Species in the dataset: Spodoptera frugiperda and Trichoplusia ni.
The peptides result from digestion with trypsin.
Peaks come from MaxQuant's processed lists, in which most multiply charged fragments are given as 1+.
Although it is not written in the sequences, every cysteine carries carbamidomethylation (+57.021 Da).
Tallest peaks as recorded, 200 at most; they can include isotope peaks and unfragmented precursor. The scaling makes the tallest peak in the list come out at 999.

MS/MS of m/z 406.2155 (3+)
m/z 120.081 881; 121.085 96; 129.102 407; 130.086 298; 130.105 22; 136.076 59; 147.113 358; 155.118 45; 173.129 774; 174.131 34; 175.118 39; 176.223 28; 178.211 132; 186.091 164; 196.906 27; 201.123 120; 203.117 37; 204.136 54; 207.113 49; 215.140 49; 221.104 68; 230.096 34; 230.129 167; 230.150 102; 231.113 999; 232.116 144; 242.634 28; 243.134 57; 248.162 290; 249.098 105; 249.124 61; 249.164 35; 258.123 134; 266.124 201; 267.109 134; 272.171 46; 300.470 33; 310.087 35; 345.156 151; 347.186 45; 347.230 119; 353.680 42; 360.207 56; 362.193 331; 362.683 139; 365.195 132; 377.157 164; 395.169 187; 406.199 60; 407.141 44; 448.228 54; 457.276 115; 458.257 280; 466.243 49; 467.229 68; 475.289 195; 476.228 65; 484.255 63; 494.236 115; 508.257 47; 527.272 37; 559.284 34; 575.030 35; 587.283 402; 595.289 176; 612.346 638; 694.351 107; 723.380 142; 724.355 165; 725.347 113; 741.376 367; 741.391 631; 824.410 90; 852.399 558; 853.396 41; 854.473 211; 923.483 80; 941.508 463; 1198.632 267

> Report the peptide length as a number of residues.
Residues: 10.

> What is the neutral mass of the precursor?
1215.625 Da, i.e. (m/z − 1.00728) × 3.

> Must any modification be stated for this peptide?
Nope.

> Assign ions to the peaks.
120.08 → imm(F)
173.13 → int SI-28
612.35 → y5
741.39 → y6
852.40 → b7-18
941.51 → y8
129.10 → y1-18
587.28 → b5-18
147.11 → y1
362.19 → y6-18^2
130.09 → y1-17
248.16 → y2
854.47 → y7
266.12 → int HQ
475.29 → y4
395.17 → int EHQ
377.16 → int EHQ-18
345.16 → b3-18
723.38 → y6-18
362.68 → y6-17^2
267.11 → int EH
258.12 → b2-18
365.20 → int HQV
201.12 → int SI
347.23 → y3
494.24 → int EHQV
457.28 → y4-18
249.10 → int EH-18
230.15 → y2-18
121.09 → imm(F) isotope
467.23 → int SIEH
243.13 → int IE
215.14 → int IE-28
466.24 → int HQVT
853.40 → b7-18 isotope
249.16 → y2 isotope
174.13 → int SI-28 isotope
130.11 → y1-18 isotope

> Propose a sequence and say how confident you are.
- QFSIEHQVTK (confidence 0.99)

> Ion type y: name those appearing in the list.
y1, y2, y3, y4, y5, y6, y7 and y8.

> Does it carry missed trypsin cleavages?
There are none.